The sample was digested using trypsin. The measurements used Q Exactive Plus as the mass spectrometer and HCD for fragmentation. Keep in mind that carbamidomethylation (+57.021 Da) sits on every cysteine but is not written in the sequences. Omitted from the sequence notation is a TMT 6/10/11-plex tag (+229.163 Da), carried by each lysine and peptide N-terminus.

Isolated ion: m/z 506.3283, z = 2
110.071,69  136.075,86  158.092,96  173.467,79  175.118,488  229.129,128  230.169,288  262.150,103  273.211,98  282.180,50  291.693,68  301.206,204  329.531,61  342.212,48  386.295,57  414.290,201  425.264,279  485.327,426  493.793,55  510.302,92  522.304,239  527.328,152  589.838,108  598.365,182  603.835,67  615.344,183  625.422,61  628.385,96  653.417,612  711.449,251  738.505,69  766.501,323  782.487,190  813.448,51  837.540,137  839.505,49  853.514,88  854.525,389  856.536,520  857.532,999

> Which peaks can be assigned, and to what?
175.12	y1 +R
527.33	y5
598.37	y6 +A
711.45	y7 +I
301.21	b1 +A
414.29	b2 +I
485.33	b3 +A
653.42	b5 +PA
766.50	b6 +L
837.54	b7 +A
158.09	y1-NH3
229.13	y2-NH3
342.21	y3-NH3
510.30	y5-NH3
273.21	a1
386.30	a2
625.42	a5
738.51	a6
282.18	IAP internal
230.17	tag ion

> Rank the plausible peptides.
AIAPALAR [99%]

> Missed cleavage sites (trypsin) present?
No.

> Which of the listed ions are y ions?
y1, y5, y6 and y7.

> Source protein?
Phosphatase 2C-like protein (CTHT_0026620, G0S6L3, Chaetomium thermophilum), residues 268 to 275 (other genes whose proteins hold it: 1).